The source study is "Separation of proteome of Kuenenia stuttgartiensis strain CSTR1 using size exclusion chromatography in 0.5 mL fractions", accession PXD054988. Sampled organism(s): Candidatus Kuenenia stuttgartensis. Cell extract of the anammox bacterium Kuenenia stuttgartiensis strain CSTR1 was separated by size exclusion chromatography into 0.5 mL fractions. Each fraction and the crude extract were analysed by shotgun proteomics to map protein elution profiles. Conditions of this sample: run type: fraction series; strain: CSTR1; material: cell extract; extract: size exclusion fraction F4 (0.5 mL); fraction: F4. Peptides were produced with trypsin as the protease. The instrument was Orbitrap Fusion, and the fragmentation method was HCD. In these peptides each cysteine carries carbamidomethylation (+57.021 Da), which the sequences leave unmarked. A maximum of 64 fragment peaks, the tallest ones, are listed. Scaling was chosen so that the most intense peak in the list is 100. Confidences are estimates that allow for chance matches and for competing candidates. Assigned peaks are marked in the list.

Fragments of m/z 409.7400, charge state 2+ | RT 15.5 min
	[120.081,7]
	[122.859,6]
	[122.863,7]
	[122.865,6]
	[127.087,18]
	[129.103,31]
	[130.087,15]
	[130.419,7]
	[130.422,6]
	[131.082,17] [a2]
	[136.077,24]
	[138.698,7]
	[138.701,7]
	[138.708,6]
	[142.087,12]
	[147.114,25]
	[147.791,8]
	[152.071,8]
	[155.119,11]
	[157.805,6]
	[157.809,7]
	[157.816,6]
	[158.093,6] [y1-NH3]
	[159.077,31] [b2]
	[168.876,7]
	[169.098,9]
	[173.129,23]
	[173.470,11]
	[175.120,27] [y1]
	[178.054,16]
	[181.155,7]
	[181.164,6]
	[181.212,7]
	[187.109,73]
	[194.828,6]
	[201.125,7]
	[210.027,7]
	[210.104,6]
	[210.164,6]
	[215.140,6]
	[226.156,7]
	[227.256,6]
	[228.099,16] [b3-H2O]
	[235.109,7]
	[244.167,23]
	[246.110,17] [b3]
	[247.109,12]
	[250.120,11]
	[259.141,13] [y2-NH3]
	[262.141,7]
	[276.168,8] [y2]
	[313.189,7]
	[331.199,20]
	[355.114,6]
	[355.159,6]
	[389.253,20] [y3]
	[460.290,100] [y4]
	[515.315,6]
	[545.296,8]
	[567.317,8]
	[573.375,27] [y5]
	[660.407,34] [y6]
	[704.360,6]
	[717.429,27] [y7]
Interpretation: TGSIAITR [99%]
Elemental formula: C34H63N11O12
Monoisotopic mass: 817.4658 Da
Matched intensity: 38%
Bonds covered: 7 of 7
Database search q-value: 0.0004
Observed mass: 817.465 Da